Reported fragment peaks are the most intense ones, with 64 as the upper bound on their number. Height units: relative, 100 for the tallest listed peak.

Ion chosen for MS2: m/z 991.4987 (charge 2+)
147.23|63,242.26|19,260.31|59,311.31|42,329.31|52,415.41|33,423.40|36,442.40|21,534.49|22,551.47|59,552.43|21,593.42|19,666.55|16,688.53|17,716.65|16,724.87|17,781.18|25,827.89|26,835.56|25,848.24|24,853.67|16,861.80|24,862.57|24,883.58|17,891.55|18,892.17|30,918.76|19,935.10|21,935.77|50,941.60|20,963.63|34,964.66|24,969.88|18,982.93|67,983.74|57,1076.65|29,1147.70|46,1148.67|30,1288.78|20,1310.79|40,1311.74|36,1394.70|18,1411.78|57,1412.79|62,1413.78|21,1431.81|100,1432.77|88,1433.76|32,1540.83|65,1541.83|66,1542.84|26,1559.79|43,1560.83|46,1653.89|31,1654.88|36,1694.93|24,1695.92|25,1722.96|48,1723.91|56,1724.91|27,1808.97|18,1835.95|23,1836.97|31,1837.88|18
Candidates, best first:
1) LSQLETYAIQFDQYIK + a sodium ion in place of a proton (+21.982 Da) (site open): 90%
Precursor neutral mass: 1980.983 Da
Labelled peaks: 147.23 is y1 | 242.26 is y2-H2O | 260.31 is y2 | 311.31 is b3-H2O | 329.31 is b3 | 423.40 is y3 | 442.40 is b4 | 534.49 is y4-NH3 | 551.47 is y4 | 552.43 is y4 isotope | 688.53 is y5 | 835.56 is y6 or b7 | 891.55 is y14 2+ | 935.10 is y15 2+ | 963.63 is y7 | 964.66 is y7 isotope | 982.93 is p-H2O 2+ | 1076.65 is y8 | 1147.70 is y9 | 1148.67 is y9 isotope | 1310.79 is y10 | 1311.74 is y10 isotope | 1394.70 is y11-NH3 | 1411.78 is y11 | 1412.79 is y11 isotope | 1431.81 is b12 | 1432.77 is b12 isotope | 1540.83 is y12 | 1541.83 is y12 isotope | 1559.79 is b13 | 1560.83 is b13 isotope | 1653.89 is y13 | 1654.88 is y13 isotope | 1694.93 is a14 | 1722.96 is b14 | 1723.91 is b14 isotope | 1835.95 is b15 | 1836.97 is b15 isotope

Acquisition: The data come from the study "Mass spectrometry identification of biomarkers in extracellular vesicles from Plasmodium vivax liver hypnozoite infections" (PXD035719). Sample details: material: plasma extracellular vesicles. Digested with trypsin. Setup: Orbitrap Fusion Lumos, HCD. The fragment scans are low resolution (about ±0.5 m/z).